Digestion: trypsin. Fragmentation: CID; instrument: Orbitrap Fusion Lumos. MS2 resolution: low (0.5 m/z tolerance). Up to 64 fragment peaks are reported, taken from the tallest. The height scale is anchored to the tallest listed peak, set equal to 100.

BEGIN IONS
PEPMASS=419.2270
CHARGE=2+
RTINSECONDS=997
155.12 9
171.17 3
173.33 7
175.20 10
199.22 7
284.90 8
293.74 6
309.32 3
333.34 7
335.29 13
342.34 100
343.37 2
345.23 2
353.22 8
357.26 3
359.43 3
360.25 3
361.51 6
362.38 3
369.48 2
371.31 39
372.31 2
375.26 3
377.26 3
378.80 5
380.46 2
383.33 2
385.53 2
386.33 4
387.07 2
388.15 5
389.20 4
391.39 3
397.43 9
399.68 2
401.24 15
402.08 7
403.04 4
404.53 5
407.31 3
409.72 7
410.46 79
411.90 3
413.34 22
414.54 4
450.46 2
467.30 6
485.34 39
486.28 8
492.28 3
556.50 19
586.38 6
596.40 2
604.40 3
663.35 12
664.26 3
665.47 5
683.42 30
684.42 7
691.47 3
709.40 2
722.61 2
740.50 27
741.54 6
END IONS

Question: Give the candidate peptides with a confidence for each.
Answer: PGPTPPGSK
Match confidence: firm, 99%
Other contenders: none

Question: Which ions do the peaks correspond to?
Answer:
y5 485.34
y7 +PT 683.42
y7²⁺ 342.34
y8 +G 740.50
b2 +PG 155.12
b4 +PT 353.22
b7 +PPG 604.40
b8 +S 691.47
y5-H2O 467.30
y7-H2O 665.47
b4-H2O 335.29
a8 663.35
parent-H2O²⁺ 410.46
y5 isotope 486.28
y7 isotope 684.42
y8 isotope 741.54

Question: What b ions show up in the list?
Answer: b2, b4, b7 and b8.